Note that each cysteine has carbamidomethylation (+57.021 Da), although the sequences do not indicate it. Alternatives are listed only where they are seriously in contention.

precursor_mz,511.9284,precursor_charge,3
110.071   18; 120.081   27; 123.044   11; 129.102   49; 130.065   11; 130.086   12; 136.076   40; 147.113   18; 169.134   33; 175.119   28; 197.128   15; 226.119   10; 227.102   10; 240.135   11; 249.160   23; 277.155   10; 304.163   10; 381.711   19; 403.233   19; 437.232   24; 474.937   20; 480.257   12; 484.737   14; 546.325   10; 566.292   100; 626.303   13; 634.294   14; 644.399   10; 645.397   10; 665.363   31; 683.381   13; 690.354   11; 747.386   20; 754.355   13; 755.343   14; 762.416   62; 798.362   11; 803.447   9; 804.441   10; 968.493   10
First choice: QKWEAEPVYVQ[Deamidated]R
Confidence: very strong, 99%
PTMs: deamidation on Q11; Elemental formula: C70H104N18O21; Theoretical neutral mass: 1532.7623 Da; Explained intensity: 60%; Bond coverage: 6 of 11; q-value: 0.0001; From protein: Zinc-alpha-2-glycoprotein (AZGP1, P25311); Protein positions: 166-177; Organism: Homo sapiens
Peak labels: b2-H2O++ (120.08) | Y immonium (136.08) | internal PV-CO (169.13) | y1 (175.12) | internal PV (197.13) | internal EP (227.10) | b2-NH3 (240.14) | y2 (304.16) | y6++ (381.71) | y3 (403.23) | y7-H2O++ (437.23) | y4 (566.29) | b5-NH3 (626.30) | y5 (665.36) | b6-H2O (754.36) | b6-NH3 (755.34) | y6 (762.42) | b8 (968.49)

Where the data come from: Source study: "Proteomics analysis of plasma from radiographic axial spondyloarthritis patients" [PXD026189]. The material is from Homo sapiens. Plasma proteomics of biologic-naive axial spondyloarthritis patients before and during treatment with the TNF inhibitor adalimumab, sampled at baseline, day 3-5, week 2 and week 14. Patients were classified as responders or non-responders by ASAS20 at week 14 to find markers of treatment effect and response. Sample conditions: material: depleted plasma; time: baseline; treatment: none (pre-treatment); clinical group: axial spondyloarthritis, non-responder. Cleavage enzyme: trypsin. Acquired on Q Exactive HF.